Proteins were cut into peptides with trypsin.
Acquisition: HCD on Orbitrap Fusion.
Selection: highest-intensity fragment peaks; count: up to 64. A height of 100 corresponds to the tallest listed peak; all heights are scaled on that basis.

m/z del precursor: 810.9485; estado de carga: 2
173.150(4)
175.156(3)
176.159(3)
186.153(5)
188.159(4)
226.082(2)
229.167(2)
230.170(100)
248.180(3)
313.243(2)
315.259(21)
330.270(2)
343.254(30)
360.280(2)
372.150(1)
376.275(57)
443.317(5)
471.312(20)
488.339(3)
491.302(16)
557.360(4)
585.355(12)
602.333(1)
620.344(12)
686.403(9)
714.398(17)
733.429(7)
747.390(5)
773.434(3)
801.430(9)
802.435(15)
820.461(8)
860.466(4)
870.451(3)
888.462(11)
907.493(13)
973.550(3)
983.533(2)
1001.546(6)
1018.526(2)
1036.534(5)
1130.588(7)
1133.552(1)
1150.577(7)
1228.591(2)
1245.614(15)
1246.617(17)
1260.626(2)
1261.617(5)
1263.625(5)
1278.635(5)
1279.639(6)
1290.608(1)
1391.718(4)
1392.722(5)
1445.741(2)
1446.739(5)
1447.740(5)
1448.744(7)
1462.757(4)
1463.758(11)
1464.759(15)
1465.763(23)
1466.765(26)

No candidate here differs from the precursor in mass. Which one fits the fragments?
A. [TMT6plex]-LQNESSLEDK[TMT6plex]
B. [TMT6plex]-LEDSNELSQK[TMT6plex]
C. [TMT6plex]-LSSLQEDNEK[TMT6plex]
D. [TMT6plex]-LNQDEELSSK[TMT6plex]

The answer is [TMT6plex]-LQNESSLEDK[TMT6plex], option A. b and y ions that find a matching peak: 18 for A, 4 for B, 4 for C and 6 for D.

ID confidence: 0.99
Peak assignments:
230.170: tag ion
376.275: y1
343.254: b1
315.259: a1
471.312: b2
714.398: b4
1246.617: b9 13C
491.302: y2
1245.614: b9
802.435: p-17^2+
907.493: y6
620.344: y3
585.355: b3
888.462: b6
686.403: a4
801.430: b5
820.461: y5
1150.577: y8
1130.588: b8
733.429: y4
1279.639: y9 13C
1001.546: b7
443.317: a2
1036.534: y7
1261.617: y9-17
1278.635: y9
860.466: a6
557.360: a3
973.550: a7
870.451: b6-18
773.434: a5
1228.591: b9-17
1018.526: y7-18
983.533: b7-18
1260.626: y9-18
602.333: y3-18
372.150: int(QNE)
1133.552: y8-17